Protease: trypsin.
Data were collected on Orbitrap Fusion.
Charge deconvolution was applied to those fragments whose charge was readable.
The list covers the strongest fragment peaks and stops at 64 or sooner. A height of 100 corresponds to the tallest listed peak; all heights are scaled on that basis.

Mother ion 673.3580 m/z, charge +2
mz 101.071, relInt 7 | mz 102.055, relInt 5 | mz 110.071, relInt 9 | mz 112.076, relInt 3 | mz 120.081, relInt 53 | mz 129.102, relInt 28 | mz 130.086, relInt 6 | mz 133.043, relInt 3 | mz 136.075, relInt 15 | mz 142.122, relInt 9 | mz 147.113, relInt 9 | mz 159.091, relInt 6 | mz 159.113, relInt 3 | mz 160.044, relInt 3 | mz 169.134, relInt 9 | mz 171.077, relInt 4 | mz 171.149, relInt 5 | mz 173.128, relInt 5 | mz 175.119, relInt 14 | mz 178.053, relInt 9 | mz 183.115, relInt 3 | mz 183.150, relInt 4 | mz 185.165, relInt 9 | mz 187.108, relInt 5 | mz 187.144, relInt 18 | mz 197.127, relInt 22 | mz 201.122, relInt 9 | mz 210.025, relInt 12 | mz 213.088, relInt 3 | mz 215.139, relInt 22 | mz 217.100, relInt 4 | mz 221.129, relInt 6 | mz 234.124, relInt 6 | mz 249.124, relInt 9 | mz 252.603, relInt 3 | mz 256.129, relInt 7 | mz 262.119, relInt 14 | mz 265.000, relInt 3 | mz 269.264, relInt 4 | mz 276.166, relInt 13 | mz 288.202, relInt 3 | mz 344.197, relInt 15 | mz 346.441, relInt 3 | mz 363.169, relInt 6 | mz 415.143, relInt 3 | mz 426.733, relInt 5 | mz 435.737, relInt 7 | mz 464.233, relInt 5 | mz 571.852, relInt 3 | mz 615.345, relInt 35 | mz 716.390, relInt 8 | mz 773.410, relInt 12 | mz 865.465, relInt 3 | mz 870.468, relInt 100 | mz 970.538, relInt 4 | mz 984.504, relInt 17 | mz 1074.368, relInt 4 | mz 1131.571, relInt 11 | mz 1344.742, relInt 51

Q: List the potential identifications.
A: ITFNPGTPIETR (99%)

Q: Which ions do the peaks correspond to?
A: 870.468 y8 | 120.081 imm(F) | 615.345 y5 | 215.139 b2 | 197.127 b2-H2O | 187.144 a2 | 984.504 y9 | 344.197 b3-H2O | 262.119 int FN | 175.119 y1 | 276.166 y2 | 773.410 y7 | 1131.571 y10 | 249.124 int TF | 716.390 y6 | 435.737 y8 2+ | 256.129 int PGT | 234.124 int FN-CO | 363.169 int TFN | 221.129 int TF-CO | 102.055 imm(E) | 426.733 y8-H2O 2+

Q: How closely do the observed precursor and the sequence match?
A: The mass error is -1.7 ppm, as the calculated m/z is 673.3592.

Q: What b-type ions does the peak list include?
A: b2.